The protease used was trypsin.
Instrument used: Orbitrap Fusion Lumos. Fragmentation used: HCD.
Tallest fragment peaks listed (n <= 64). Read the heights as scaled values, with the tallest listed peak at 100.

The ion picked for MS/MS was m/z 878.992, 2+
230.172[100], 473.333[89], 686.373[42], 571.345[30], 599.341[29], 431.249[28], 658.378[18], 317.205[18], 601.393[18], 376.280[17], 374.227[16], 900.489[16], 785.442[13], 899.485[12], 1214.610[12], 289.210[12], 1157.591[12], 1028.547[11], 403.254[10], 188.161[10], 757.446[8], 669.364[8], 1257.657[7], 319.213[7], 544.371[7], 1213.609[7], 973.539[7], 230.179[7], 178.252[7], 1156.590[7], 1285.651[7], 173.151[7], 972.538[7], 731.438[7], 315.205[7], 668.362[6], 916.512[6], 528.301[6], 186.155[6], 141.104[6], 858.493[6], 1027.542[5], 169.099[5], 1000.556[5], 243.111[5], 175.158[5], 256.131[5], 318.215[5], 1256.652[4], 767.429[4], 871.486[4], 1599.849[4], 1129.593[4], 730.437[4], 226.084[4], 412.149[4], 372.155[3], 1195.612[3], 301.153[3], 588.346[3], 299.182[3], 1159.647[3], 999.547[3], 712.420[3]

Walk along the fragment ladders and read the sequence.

The precursor sits at m/z 878.992 with charge 2+, so the neutral mass is 1755.969 Da.

y fragments, read from the C-terminus, starting with one water and one proton (19.018):
y1 376.280: +357.262 = K(+229.16)
y2 473.333: +97.053 = P
y3 544.371: +71.038 = A
y4 601.393: +57.022 = G
y5 730.437: +129.044 = E
y6 858.493: +128.056 = Q
y7 972.538: +114.045 = N
From the last y ion to the whole peptide (MH+): 784.44 = residues not identified by this step

b series, N-terminal residue first, counted from a proton (1.007):
b1 317.205: +316.198 = S with the terminal +229.16
b2 374.227: +57.022 = G
b3 431.249: +57.022 = G
b4 528.301: +97.052 = P
b5 599.341: +71.040 = A
b6 686.373: +87.032 = S
b7 785.442: +99.069 = V
b8 899.485: +114.043 = N
b9 1027.542: +128.057 = Q
b10 1156.590: +129.048 = E
b11 1213.609: +57.019 = G
From the final b ion to the whole peptide (MH+ minus water): 525.36 = residues not identified by this step

The assignment is (+229.16)-SGGPASVNQEGAPK(+229.16), and calculation gives its mass as 1755.952 Da.

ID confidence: secure
Annotation:
* 376.28 = y1
* 473.33 = y2
* 544.37 = y3
* 601.39 = y4
* 730.44 = y5
* 858.49 = y6
* 972.54 = y7
* 317.21 = b1
* 374.23 = b2
* 431.25 = b3
* 528.30 = b4
* 599.34 = b5
* 686.37 = b6
* 785.44 = b7
* 899.49 = b8
* 1027.54 = b9
* 1156.59 = b10
* 1213.61 = b11
* 712.42 = y5-H2O
* 668.36 = b6-H2O
* 767.43 = b7-H2O
* 1195.61 = b11-H2O
* 289.21 = a1
* 403.25 = a3
* 571.35 = a5
* 658.38 = a6
* 757.45 = a7
* 871.49 = a8
* 999.55 = a9
* 141.10 = internal-PA-CO
* 169.10 = internal-PA
* 243.11 = internal-NQ
* 256.13 = internal-PAS
* 301.15 = internal-SVN
* 372.16 = internal-NQE
* 230.17 = tag ion
* 973.54 = y7 13C